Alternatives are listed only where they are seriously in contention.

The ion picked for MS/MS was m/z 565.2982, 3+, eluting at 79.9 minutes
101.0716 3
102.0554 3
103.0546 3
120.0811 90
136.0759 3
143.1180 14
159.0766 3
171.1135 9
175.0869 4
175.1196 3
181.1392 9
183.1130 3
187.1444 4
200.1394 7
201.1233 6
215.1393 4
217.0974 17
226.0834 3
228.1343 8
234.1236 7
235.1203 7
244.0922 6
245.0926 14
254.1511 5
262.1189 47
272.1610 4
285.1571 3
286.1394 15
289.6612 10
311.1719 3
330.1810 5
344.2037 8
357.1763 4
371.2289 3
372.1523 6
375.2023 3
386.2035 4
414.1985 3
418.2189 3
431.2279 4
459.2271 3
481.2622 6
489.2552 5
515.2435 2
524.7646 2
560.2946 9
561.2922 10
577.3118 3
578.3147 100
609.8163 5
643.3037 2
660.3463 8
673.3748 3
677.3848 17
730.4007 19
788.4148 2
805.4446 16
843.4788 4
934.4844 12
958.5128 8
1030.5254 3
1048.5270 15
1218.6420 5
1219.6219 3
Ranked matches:
- FNLTGLNEQVPHYR(+6) (near certain)
Theoretical neutral mass: 1692.8679 Da
Precursor mass error: +2.9 ppm
Intensity explained: 80%
Bonds covered: 11 of 13
Protein: Casein kinase II subunit beta (CSNK2B, P67870)
Position in protein: 34-47
Protein's organism: Homo sapiens
Residues the ladder does not order: F1-N2, G5-L6
Peak identities: Q immonium (101.0716) | E immonium (102.0554) | F immonium (120.0811) | Y immonium (136.0759) | int. GL-CO (143.1180) | int. TG (159.0766) | int. GL (171.1135) | y1 (181.1392) | int. LT-CO (187.1444) | int. NL-CO (200.1394) | int. LT (215.1393) | int. NE-H2O (226.0834) | int. NL (228.1343) | a2 (234.1236) | int. PH (235.1203) | int. NE (244.0922) | b2-NH3 (245.0926) | int. LTG-H2O (254.1511) | b2 (262.1189) | int. LTG (272.1610) | int. GLN (285.1571) | y4++ (289.6612) | y2 (344.2037) | int. LNE (357.1763) | int. NEQ (372.1523) | b3 (375.2023) | int. NLTG (386.2035) | int. GLNE (414.1985) | b4-NH3 (459.2271) | y3 (481.2622) | y8++ (524.7646) | y4-NH3 (561.2922) | y4 (578.3147) | y10++ (609.8163) | y11++ (660.3463) | y5 (677.3848) | y6-NH3 (788.4148) | y6 (805.4446) | y7 (934.4844) | y8-H2O (1030.5254) | y8 (1048.5270) | y10 (1218.6420)

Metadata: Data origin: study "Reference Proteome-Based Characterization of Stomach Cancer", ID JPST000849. The specimen is from Homo sapiens. Sample details: strain: SNU-1; material: cells; health: stomach cancer; fraction: fraction 7. Proteins were digested with trypsin. Acquisition: HCD on Q Exactive.